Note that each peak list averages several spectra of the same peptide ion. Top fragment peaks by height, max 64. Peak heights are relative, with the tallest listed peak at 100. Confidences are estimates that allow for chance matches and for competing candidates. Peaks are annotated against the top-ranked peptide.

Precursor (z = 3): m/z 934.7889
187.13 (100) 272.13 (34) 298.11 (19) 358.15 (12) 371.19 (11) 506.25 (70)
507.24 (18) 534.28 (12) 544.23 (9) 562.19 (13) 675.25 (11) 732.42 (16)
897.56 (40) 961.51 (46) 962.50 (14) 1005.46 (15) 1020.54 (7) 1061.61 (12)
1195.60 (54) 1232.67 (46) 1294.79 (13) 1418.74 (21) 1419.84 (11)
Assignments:
- a2, 187.13
- y2, 272.13
- y4, 506.25
- y4 13C, 507.24
- b5-H2O, 675.25
- y6, 732.42
- y16^2, 897.56
- y9, 961.51
- y9 13C, 962.50
- y18^2, 1005.46
- y12, 1232.67
- y22^2, 1294.79
- y13, 1418.74
- y13 13C, 1419.84
Proposed peptide: TIEWYTTNPDYWGDVTGALLPHPR (high, 90%)
Mods: none
Chemical formula: C130H184N32O38
Share of listed intensity explained: 75%
Backbone bonds with an ion: 9 of 23
Order taken from the database: T1-I2, E3-T6, T7-N8, P9-Y11, G13-V15, T16-A18, P21-H22, P23-R24

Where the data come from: The specimen is from Zea mays. Ions fragmented via HCD. MS2 resolution: low (0.5 m/z tolerance).